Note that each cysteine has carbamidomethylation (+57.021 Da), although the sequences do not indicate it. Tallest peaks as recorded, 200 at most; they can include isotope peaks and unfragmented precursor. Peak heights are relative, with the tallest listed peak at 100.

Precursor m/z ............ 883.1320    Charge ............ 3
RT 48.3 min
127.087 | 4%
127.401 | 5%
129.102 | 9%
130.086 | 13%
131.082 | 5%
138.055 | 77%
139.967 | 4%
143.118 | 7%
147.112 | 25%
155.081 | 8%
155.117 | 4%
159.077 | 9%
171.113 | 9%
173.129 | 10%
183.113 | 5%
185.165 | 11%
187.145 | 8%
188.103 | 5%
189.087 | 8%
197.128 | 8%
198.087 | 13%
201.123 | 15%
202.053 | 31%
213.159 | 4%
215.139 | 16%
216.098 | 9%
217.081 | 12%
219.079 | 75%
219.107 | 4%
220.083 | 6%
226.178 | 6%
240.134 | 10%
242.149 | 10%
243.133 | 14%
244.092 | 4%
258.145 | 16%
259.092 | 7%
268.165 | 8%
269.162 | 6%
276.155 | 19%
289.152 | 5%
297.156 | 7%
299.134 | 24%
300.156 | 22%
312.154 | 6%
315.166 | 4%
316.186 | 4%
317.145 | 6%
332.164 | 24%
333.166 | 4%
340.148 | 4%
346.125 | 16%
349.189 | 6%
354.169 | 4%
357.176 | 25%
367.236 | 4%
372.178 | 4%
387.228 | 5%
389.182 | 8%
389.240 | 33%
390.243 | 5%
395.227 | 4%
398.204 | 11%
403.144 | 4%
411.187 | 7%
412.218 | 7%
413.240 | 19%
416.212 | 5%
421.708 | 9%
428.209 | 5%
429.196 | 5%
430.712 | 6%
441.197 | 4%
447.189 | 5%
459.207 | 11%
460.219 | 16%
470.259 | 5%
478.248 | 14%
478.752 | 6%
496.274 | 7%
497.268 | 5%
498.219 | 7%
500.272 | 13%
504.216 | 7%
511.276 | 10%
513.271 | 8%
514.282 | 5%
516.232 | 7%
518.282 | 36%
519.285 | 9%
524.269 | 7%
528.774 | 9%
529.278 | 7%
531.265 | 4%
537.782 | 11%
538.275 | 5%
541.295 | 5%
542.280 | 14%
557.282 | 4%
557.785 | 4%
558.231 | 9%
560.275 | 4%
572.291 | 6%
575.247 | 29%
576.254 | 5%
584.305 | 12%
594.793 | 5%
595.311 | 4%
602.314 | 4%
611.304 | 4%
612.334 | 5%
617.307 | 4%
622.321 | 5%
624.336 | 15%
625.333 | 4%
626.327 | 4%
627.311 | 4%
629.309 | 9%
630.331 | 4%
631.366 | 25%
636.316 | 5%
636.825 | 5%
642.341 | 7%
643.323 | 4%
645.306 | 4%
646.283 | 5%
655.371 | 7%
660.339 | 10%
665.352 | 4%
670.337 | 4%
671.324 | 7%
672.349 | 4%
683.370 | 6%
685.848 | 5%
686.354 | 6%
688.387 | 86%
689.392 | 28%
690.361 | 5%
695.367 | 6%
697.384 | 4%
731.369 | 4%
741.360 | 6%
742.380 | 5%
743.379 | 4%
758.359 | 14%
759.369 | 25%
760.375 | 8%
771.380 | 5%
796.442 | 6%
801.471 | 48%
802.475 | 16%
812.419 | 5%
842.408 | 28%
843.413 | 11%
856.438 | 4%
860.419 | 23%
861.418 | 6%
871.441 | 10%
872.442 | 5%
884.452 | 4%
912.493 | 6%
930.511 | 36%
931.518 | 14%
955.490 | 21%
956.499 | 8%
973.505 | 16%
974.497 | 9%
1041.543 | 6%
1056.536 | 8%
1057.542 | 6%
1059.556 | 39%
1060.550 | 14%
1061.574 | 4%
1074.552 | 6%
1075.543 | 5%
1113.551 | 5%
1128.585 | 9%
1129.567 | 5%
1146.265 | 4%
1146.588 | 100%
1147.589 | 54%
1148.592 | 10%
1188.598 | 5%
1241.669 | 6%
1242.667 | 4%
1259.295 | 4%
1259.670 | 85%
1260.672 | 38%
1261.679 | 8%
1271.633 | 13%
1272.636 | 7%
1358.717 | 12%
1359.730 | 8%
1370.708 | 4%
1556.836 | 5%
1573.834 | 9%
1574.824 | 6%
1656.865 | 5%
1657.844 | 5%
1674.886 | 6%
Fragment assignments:
mz,ion
147.112,y1 +K
276.155,y2 +E
389.240,y3 +L
518.282,y4 +E
631.366,y5 +L
316.186,y5 2+
688.387,y6 +G
801.471,y7 +I
930.511,y8 +E
1059.556,y9 +E
1146.588,y10 +S
1259.670,y11 +I
1573.834,y15
1674.886,y16 +T
219.079,b2 +AM[+15.9949]
332.164,b3 +L
460.219,b4 +Q
575.247,b5 +D
759.369,b7 +IA
860.419,b8 +T
973.505,b9 +L
1074.552,b10 +T
1188.598,b12 +GG
129.102,y1-H2O
130.086,y1-NH3
258.145,y2-H2O
500.272,y4-H2O
912.493,y8-H2O
1041.543,y9-H2O
1128.585,y10-H2O
1129.567,y10-NH3
1241.669,y11-H2O
1656.865,y16-H2O
1657.844,y16-NH3
155.081,b2-CH4SO
268.165,b3-CH4SO
624.336,b6-CH4SO
695.367,b7-CH4SO
741.360,b7-H2O
842.408,b8-H2O
955.490,b9-H2O
1056.536,b10-H2O
1113.551,b11-H2O
1271.633,b13-H2O
1370.708,b14-H2O
131.082,int. TG-CO
143.118,int. IG-CO
159.077,int. TG
171.113,int. IG
173.129,int. TV-CO
183.113,int. TV-H2O
185.165,int. VI-CO
187.145,int. TL-CO
189.087,int. SE-CO
197.128,int. TL-H2O
198.087,int. TGG-H2O
201.123,int. TV
213.159,int. VI
215.139,int. TL
216.098,int. TGG
217.081,int. SE
242.149,int. LQ
243.133,int. EI
244.092,int. QD
259.092,int. EE
300.156,int. DIA
315.166,int. GGTV
317.145,int. TGGT
346.125,int. SEE
357.176,int. LQD
372.178,int. EEI
389.182,int. M[+15.9949]LQ
413.240,int. EIGL
429.196,int. EEIG
459.207,int. ISEE
470.259,int. LQDI
220.083,b2 isotope
333.166,b3 isotope
390.243,y3 isotope
519.285,y4 isotope
576.254,b5 isotope
689.392,y6 isotope
760.375,b7 isotope
802.475,y7 isotope
843.413,b8-H2O isotope
861.418,b8 isotope
931.518,y8 isotope
956.499,b9-H2O isotope
1057.542,b10-H2O isotope
1060.550,y9 isotope
1147.589,y10 isotope
1148.592,y10 2nd isotope
1242.667,y11-H2O isotope
1260.672,y11 isotope
1261.679,y11 2nd isotope
1272.636,b13-H2O isotope
Match: AM[+15.9949]LQDIATLTGGTVISEEIGLELEK (prob. 99%)
Mods: oxidation on M2; Formula: C114H195N27O42S; Calculated mass: 2646.3674 Da; Matched intensity: 68%; Bonds covered: 20 of 24; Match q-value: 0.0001; Stretches of unproven order: A1-M2, I6-A7, T13-V14

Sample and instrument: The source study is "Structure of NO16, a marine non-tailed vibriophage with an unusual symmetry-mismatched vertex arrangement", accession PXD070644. Organisms in this study: Vibrio anguillarum and Elsinorevirus NO16. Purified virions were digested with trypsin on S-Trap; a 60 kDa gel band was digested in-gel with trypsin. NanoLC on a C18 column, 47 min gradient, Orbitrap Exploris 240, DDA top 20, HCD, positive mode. Recorded for this sample: material: SDS-PAGE gel band (60 kDa) of purified phage preparation; extract: in-gel trypsin digestion. Proteolytic enzyme: trypsin. MS/MS on Orbitrap Exploris 240, fragmentation by HCD.